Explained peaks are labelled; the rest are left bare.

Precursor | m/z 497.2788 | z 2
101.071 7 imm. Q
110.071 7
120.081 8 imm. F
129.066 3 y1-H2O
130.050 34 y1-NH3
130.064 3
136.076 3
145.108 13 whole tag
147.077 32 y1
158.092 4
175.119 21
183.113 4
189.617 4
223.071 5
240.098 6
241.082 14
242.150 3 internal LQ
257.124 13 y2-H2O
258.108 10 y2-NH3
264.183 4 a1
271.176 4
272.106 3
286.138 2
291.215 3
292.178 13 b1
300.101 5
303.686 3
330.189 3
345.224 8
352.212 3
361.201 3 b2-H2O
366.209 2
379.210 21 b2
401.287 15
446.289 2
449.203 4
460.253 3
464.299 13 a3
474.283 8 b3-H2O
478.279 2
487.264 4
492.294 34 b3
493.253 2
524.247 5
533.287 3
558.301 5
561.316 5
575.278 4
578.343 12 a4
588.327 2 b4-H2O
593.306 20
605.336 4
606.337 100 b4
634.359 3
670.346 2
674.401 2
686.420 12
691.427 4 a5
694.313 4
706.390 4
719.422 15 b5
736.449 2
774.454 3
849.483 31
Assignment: [iTRAQ4plex]-FSLNLQQ (0.99)
Precursor error: +1.8 ppm
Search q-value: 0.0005
Protein match: Polypeptide N-acetylgalactosaminyltransferase 2 (Galnt2, Q6PB93)
Location: 564-570
Organism: Mus musculus

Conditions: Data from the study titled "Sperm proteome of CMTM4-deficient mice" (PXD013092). Material from Mus musculus was analysed. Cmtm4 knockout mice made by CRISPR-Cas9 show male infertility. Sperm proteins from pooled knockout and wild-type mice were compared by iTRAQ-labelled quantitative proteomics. Conditions of this sample: material: sperm; itraq mix: Cmtm4 knockout and wild type. Digestion: trypsin. Run on Q Exactive.